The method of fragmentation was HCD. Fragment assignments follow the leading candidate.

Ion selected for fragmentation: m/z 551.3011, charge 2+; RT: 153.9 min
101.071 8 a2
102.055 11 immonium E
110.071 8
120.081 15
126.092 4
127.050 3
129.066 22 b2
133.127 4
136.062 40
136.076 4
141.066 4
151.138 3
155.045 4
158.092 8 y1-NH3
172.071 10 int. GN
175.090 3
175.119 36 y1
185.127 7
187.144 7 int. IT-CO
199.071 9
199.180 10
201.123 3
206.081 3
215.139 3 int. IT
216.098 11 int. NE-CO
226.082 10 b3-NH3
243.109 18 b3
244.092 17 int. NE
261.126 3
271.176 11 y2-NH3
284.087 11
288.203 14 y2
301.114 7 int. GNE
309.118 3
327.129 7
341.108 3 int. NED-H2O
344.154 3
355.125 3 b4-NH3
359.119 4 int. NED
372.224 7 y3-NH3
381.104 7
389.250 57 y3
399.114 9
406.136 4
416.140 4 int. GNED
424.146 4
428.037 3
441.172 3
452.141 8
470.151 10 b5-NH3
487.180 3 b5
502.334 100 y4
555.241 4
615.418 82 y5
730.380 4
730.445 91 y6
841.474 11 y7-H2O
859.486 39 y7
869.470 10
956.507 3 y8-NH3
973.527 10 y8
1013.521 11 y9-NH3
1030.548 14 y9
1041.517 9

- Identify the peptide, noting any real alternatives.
  AGNEDIITLR [0.99]

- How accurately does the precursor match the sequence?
  The theoretical value, m/z 551.2986, yields a relative error of +4.6 ppm.